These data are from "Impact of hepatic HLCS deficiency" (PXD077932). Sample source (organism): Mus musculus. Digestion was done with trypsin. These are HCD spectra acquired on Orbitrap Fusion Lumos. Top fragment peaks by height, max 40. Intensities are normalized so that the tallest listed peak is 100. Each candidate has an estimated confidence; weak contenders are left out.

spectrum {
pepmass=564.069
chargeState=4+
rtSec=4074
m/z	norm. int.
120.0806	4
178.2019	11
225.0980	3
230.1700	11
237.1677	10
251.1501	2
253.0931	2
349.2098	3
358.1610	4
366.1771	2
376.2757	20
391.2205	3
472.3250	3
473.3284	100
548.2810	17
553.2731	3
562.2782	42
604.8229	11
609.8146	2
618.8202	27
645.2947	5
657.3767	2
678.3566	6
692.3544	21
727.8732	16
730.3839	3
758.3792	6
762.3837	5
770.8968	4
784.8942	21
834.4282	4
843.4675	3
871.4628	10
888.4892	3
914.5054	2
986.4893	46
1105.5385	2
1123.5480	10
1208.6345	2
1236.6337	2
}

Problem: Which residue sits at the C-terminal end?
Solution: Lysine (K)

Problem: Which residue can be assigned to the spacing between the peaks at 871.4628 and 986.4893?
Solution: The gap equals 115.0265 and corresponds to aspartate (D), which has a residue mass of 115.0269.

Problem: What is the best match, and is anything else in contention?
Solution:
  GRDSTQLLDHLFANVIPK[TMT6plex] | 0.99

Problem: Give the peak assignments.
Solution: 120.08 [imm(F)], 225.10 [internal DH-CO], 230.17 [whole tag], 237.17 [y2^2+], 251.15 [internal HL], 253.09 [internal DH], 366.18 [internal LDH], 376.28 [y1], 473.33 [y2], 553.27 [b10-H2O^2+], 562.28 [b10^2+], 609.81 [b11-H2O^2+], 618.82 [b11^2+], 645.29 [b6], 692.35 [b12^2+], 727.87 [b13^2+], 730.38 [a7], 758.38 [b7], 784.89 [b14^2+], 834.43 [b15^2+], 843.47 [a8], 871.46 [b8], 986.49 [b9], 1105.54 [b10-H2O], 1123.55 [b10], 1208.63 [a11], 1236.63 [b11]